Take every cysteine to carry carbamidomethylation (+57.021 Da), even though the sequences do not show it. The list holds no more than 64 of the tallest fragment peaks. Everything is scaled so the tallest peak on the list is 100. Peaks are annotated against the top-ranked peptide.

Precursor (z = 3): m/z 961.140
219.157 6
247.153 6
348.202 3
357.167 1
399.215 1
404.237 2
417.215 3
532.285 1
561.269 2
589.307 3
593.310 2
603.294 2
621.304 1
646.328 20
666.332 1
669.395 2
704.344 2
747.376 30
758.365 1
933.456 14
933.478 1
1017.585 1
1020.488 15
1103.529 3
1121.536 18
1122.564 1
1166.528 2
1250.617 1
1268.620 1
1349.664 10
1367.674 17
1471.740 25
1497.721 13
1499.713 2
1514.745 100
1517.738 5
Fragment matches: no assignments
Best candidate: none found

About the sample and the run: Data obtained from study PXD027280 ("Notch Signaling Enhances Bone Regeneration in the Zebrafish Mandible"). Origin (species): Danio rerio. Recorded for this sample: material: regenerating mandible tissue. Proteolysis: trypsin. Which instrument? Q Exactive HF. These are deconvoluted peaks, so an ion of higher charge, the precursor included, can appear at its 1+ m/z.